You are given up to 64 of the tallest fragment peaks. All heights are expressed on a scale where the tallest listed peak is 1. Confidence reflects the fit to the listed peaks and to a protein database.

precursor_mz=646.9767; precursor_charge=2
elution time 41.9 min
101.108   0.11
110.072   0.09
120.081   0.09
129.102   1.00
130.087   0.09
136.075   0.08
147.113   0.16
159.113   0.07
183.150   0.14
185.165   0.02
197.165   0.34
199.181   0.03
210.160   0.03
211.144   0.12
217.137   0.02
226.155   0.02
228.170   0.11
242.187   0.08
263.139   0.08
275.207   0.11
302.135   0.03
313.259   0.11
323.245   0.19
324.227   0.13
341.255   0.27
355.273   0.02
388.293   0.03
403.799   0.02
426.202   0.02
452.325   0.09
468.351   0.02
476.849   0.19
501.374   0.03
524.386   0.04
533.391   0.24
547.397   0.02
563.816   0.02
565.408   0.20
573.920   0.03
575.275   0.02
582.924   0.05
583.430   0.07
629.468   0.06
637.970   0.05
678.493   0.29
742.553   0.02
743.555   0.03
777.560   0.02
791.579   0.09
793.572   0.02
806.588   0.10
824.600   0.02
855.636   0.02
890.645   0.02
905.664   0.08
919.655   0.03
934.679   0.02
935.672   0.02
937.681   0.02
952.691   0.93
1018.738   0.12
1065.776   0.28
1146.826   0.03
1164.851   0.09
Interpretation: KVLPLLKIIKK
Est. probability: 99%
Elemental formula: C64H121N15O12
Theoretical neutral mass: 1291.9319 Da
Matched intensity: 78%
Observed mass: 1291.939 Da
Residues whose order the peaks leave open: none
Fragment assignments:
129.102: y1-H2O
952.691: y8
678.493: internal-PLLKII
1065.776: y9
341.255: b3
533.391: y9++
565.408: b10-NH3++
476.849: y8++
323.245: b3-H2O
147.113: y1
324.227: b3-NH3
211.144: b2-NH3
1018.738: b9
275.207: y2
101.108: a1
228.170: b2
313.259: a3
452.325: internal-PLLK
1164.851: y10
130.087: y1-NH3
905.664: b8
242.187: internal-LK
583.430: y10++ 13C
629.468: y5
582.924: y10++
637.970: prec-H2O++
501.374: y4
1146.826: b10
573.920: b10++
388.293: y3
210.160: b2-H2O
468.351: internal-LLKI
742.553: y6
855.636: y7
935.672: y8-NH3

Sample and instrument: Species of origin: Homo sapiens. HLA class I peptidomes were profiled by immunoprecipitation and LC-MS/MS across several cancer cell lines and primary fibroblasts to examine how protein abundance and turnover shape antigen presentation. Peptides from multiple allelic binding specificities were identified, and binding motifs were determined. The sample: strain: SUP-B15; material: cells; extract: HLA class I bound peptides (immunoprecipitation); method: Q Exactive. Precursor fragmentation: HCD.